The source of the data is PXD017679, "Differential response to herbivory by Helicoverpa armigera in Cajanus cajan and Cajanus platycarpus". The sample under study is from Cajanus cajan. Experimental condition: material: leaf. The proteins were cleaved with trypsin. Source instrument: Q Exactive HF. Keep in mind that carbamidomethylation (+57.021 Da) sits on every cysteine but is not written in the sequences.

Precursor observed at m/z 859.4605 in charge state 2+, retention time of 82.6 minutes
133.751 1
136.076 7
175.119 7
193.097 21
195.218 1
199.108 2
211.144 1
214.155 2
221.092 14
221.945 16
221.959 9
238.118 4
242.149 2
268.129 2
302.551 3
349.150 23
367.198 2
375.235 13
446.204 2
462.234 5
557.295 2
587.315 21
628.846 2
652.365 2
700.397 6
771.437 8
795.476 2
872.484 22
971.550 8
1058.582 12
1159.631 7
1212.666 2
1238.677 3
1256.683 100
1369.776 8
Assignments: 175.119 y1, 375.235 y3, 587.315 y5, 700.397 y6, 771.437 y7, 872.484 y8, 971.550 y9, 1058.582 y10, 1159.631 y11, 1256.683 y12, 628.846 y12(2+), 1369.776 y13, 221.092 b2, 349.150 b3, 462.234 b4, 1238.677 y12-18, 193.097 a2, 199.108 internal-PT, 211.144 internal-LP, 214.155 internal-QL-28, 242.149 internal-QL, 557.295 internal-PTSVTA, 136.076 immonium Y
Likeliest peptide: GYQLPTSVTALPDVTR
How sure: 99%
Modified residues: none
Elemental formula: C76H124N20O25
Precursor error: +1.0 ppm
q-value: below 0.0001
Taxon: Cajanus cajan
Observed mass: 1716.906 Da